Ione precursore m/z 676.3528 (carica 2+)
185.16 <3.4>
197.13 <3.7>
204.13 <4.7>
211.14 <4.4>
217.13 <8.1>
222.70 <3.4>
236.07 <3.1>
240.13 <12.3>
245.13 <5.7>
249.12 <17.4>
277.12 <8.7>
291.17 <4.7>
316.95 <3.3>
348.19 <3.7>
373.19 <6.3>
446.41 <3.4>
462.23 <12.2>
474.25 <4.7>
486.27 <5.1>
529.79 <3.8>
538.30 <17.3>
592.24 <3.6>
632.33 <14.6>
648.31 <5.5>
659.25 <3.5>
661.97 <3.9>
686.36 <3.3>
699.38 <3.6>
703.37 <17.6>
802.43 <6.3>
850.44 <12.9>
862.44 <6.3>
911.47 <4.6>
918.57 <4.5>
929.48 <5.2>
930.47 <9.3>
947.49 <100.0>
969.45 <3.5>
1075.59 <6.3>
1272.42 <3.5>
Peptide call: FEKPFAGINGSGK
Probability: 99%
Competing matches: nothing close
Theoretical neutral mass: 1350.6932 Da; Mass error: -1.6 ppm; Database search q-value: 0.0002; Termini: one end was not made by the enzyme
Fragment annotation:
204.13: y2
217.13: int. PF-CO
245.13: int. PF
249.12: a2
277.12: b2
291.17: y3
348.19: y4
373.19: int. PFAG
462.23: y5
474.25: y10(2+)
486.27: int. PFAGI
529.79: y11-NH3(2+)
538.30: y11(2+)
632.33: y7
703.37: y8
850.44: y9
929.48: y10-H2O
930.47: y10-NH3
947.49: y10
1075.59: y11

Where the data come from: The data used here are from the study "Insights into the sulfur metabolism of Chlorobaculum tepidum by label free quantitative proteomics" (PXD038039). Taxonomy: Chlorobaculum tepidum TLS. The protein sample was treated with trypsin for digestion. MS/MS fragmentation: HCD.